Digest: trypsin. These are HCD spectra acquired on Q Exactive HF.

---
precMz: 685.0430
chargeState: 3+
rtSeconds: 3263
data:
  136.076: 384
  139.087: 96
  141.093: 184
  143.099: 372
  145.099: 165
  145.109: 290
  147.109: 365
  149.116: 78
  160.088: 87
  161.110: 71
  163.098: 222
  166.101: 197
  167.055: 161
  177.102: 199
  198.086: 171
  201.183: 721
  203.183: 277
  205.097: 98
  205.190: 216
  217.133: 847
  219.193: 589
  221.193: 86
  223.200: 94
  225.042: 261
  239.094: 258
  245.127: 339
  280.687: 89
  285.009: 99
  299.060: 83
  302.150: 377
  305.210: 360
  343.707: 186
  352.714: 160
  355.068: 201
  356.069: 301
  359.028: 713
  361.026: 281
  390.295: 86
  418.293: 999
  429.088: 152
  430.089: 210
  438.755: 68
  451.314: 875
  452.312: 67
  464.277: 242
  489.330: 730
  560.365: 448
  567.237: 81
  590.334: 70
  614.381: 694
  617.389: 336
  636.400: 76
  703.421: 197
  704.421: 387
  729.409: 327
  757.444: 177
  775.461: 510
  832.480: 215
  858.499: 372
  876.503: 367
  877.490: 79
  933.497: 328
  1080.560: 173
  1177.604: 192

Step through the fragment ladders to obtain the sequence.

The uncharged mass of the precursor at m/z 685.0430 (3+) is 2052.107 Da.

y series, reading in from the C-terminus, initial value water plus a proton (19.018):
y1 451.314: +432.296 = K(+304.21)
y2 614.381: +163.067 = Y
y3 729.409: +115.028 = D
y5 933.497: +204.088 = a gap that may be F + G (this step gives no order)
y6 1080.560: +147.063 = F
y7 1177.604: +97.044 = P
Taking the last y ion from MH+ leaves 875.51 = unidentified residues

b series (read from the N-terminus; start 1.007, a proton):
b1 418.293: +417.286 = L/I with the terminal +304.21
b2 489.330: +71.037 = A
b3 560.365: +71.035 = A
b4 617.389: +57.024 = G
b5 704.421: +87.032 = S
b6 775.461: +71.040 = A
b7 876.503: +101.042 = T

These steps get as far as [iTRAQ8plex]-LAAGSATPF[gap 204.088]DYK[iTRAQ8plex], leaving the gaps open. L = Leu or Ile.

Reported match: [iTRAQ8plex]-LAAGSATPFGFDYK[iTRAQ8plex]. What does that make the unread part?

GF weighs 204.090, for the gap of 204.088.
Peptide mass: 2052.114 Da (calculated).

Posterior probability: 0.99
Ions assigned: 136.076 = imm Y, 177.102 = FG-CO internal, 205.097 = FG internal, 217.133 = PF-CO internal, 245.127 = PF internal, 302.150 = PFG internal, 305.210 = cleaved tag, 390.295 = a1, 418.293 = b1, 451.314 = y1, 489.330 = b2, 560.365 = b3, 614.381 = y2, 617.389 = b4, 704.421 = b5, 729.409 = y3, 757.444 = b6-H2O, 775.461 = b6, 858.499 = b7-H2O, 876.503 = b7, 933.497 = y5, 1080.560 = y6, 1177.604 = y7